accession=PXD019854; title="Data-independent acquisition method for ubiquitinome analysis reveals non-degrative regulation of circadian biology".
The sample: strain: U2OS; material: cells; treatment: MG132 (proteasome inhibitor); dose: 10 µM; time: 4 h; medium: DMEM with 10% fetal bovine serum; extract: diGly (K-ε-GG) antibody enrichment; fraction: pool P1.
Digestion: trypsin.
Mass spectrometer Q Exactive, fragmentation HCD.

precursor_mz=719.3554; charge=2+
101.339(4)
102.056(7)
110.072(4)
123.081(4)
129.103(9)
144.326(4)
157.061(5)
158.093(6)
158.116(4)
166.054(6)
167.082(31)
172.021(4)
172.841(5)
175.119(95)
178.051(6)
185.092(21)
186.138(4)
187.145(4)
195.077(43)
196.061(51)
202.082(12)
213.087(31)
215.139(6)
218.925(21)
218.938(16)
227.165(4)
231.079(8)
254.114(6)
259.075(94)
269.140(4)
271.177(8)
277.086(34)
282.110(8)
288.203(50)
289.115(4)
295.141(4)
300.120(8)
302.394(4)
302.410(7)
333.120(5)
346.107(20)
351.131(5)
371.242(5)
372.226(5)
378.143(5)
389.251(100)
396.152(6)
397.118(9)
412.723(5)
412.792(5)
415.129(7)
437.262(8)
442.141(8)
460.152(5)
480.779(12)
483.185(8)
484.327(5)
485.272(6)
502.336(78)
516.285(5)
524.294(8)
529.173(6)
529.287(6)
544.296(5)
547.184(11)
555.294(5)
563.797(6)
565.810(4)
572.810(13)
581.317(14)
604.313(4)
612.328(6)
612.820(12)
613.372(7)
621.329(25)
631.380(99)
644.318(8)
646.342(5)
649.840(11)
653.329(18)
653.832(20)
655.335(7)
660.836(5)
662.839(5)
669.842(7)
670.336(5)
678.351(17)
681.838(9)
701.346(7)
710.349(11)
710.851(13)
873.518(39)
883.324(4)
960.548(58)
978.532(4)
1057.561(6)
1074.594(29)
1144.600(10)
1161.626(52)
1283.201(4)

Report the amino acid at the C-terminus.
Arginine (R).

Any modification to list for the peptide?
Yes. Mods: oxidation on M2 and a diglycine remnant of ubiquitin on K6.

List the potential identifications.
EM(+15.99)SNSK(+114.04)ELTLR (99%)

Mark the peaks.
  102.056 a1
  158.093 y1-NH3
  175.119 y1
  187.145 int(LT-CO)
  202.082 int(SN)
  213.087 b2-CH4SO
  215.139 int(LT)
  259.075 b2-H2O
  271.177 y2-NH3
  277.086 b2
  288.203 y2
  289.115 int(SNS)
  300.120 b3-CH4SO
  346.107 b3-H2O
  371.242 y3-H2O
  372.226 y3-NH3
  389.251 y3
  437.262 y6^2
  460.152 b4-H2O
  480.779 y7^2
  484.327 y4-H2O
  485.272 int(K(+114.04)EL)
  502.336 y4
  529.287 y8-NH3^2
  547.184 b5-H2O
  581.317 y9^2
  613.372 y5-H2O
  631.380 y5
  710.349 p-H2O^2
  710.851 p-H2O^2 M+1
  873.518 y6
  960.548 y7
  1057.561 y8-NH3
  1074.594 y8
  1144.600 y9-NH3
  1161.626 y9

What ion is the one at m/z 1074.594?
m/z 1074.594 is labelled y8, which refers to the last 8 residues (NSKELTLR), charge 1+.

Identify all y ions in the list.
y1, y2, y3, y4, y5, y6, y7, y8 and y9.